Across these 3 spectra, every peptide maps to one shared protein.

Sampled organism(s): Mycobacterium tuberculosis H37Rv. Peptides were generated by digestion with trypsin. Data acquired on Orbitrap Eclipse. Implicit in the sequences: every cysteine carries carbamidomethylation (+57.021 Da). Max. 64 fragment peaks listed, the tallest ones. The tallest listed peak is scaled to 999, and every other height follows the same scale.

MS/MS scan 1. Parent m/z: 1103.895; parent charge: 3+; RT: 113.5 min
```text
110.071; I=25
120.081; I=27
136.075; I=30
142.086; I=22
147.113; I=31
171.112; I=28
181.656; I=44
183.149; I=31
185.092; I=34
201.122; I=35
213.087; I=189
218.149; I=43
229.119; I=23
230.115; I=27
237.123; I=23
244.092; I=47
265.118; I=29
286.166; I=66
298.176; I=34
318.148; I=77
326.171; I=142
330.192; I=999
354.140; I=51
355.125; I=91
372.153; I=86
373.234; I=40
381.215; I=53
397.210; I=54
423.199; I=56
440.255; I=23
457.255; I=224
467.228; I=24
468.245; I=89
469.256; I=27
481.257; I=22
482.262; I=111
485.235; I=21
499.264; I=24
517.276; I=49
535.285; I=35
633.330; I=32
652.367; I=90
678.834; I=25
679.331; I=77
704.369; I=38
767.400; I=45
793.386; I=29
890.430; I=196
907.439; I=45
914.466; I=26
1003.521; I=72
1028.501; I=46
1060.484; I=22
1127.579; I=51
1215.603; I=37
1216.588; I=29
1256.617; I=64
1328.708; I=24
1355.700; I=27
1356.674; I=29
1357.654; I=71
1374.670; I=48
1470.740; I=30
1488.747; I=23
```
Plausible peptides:
#1 QDQLPSTHPIAADIPDLAAVEVNFDGITYAK (firm, 99%)
Identified fragments: 110.07 imm H | 120.08 imm F | 136.08 imm Y | 147.11 y1 | 201.12 y2-NH3 | 218.15 y2 | 244.09 b2 | 298.18 y5(2+) | 326.17 internal DIP | 354.14 b3-H2O | 355.13 b3-NH3 | 372.15 b3 | 381.22 y3 | 397.21 internal ADIP | 423.20 internal PSTH | 467.23 b4-H2O | 468.25 internal PIAAD | 482.26 y4 | 485.24 b4 | 652.37 y6 | 678.83 b13-H2O(2+) | 679.33 b13-NH3(2+) | 767.40 y7 | 907.44 b8 | 914.47 y8 | 1028.50 y9 | 1127.58 y10 | 1256.62 y11 | 1355.70 y12 | 1356.67 b13-H2O | 1357.65 b13-NH3 | 1374.67 b13 | 1470.74 b14-NH3

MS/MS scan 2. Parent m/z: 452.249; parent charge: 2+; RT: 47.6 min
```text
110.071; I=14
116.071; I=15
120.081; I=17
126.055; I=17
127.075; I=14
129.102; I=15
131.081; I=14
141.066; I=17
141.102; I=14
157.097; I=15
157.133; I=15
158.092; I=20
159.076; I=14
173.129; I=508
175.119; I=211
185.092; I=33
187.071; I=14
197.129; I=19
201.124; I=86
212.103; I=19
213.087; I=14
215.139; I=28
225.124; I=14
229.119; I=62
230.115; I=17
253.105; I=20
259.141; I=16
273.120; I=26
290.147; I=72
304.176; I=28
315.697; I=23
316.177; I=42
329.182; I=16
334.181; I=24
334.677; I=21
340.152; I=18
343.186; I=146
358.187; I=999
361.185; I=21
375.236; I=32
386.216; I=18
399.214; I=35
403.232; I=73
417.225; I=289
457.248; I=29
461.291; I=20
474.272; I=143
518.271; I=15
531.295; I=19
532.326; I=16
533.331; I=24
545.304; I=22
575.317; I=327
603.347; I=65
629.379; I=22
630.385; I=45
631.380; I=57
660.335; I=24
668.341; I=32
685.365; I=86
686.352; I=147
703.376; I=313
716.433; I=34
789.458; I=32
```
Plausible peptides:
#1 SLQTALDR (firm, 99%)
Identified fragments: 158.09 y1-NH3 | 173.13 a2 | 175.12 y1 | 201.12 b2 | 212.10 internal QT-H2O | 229.12 internal LD | 230.12 internal QT | 273.12 y2-NH3 | 290.15 y2 | 329.18 b3 | 343.19 y6-H2O(2+) | 403.23 y3 | 474.27 y4 | 575.32 y5 | 685.37 y6-H2O | 686.35 y6-NH3 | 703.38 y6

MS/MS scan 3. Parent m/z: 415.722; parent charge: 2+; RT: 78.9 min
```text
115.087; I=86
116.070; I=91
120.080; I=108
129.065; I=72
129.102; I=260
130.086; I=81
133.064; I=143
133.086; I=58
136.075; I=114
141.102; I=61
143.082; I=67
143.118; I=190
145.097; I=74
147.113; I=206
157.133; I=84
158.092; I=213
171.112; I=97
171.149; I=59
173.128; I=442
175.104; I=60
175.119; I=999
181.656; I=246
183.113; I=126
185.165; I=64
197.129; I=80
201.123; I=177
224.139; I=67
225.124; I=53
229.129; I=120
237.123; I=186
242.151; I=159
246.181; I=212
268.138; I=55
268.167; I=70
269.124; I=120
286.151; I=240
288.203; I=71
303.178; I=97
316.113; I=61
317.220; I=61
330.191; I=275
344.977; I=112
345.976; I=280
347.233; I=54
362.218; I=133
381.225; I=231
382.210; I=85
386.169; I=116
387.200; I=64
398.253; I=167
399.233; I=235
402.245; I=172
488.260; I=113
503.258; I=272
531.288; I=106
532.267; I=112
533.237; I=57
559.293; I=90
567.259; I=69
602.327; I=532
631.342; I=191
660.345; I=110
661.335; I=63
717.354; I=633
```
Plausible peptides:
#1 IDAEVQR (firm, 99%)
Identified fragments: 158.09 y1-NH3 | 175.12 y1 | 201.12 a2 | 286.15 y2-NH3 | 303.18 y2 | 316.11 internal DAE | 402.25 y3 | 531.29 y4 | 602.33 y5 | 717.35 y6

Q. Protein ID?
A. Aminopeptidase N (pepN, L7N655).

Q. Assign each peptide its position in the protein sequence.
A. QDQLPSTHPIAADIPDLAAVEVNFDGITYAK (357-387), SLQTALDR (550-557), IDAEVQR (717-723).

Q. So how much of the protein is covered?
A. That is 46 of 861 residues, so 5%.